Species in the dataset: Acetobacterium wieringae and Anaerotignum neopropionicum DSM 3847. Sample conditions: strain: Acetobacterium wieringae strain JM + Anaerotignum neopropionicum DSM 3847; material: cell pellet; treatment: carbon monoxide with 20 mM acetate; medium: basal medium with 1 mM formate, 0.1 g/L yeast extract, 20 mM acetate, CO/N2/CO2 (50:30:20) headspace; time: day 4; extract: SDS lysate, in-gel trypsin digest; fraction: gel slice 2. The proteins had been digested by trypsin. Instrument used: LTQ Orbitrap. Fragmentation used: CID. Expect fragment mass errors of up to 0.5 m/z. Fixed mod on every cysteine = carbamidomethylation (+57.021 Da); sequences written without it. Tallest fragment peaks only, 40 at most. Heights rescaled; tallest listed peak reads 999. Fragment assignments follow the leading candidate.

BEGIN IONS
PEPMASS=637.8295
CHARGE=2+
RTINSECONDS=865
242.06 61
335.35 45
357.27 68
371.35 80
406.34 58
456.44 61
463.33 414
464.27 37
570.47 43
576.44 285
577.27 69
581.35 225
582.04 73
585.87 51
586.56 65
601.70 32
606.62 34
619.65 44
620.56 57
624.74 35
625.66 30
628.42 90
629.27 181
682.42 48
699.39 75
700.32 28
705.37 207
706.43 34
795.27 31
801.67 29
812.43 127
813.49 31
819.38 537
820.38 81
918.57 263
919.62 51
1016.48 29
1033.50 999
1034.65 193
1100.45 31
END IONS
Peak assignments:
m/z 335.35: y2
m/z 406.34: y3
m/z 463.33: y4
m/z 576.44: y5
m/z 705.37: y6
m/z 819.38: y7
m/z 918.57: y8
m/z 1033.50: y9
m/z 581.35: y10++
m/z 242.06: b2
m/z 357.27: b3
m/z 456.44: b4
m/z 570.47: b5
m/z 699.39: b6
m/z 812.43: b7
m/z 1100.45: b10
m/z 1016.48: y9-NH3
m/z 682.42: b6-NH3
m/z 464.27: y4 M+1
m/z 577.27: y5 M+1
m/z 700.32: b6 M+1
m/z 706.43: y6 M+1
m/z 813.49: b7 M+1
m/z 820.38: y7 M+1
m/z 919.62: y8 M+1
m/z 1034.65: y9 M+1
Rank 1: LKDVNEIGACR
Match probability: 99%
Molecular formula: C52H91N17O18S | Monoisotopic mass: 1273.6449 Da | Mass error: -0.3 ppm | Share of listed intensity explained: 83% | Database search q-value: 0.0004 | Neutral mass: 1273.644 Da | Specificity: one end was not made by the enzyme | Stretches of unproven order: none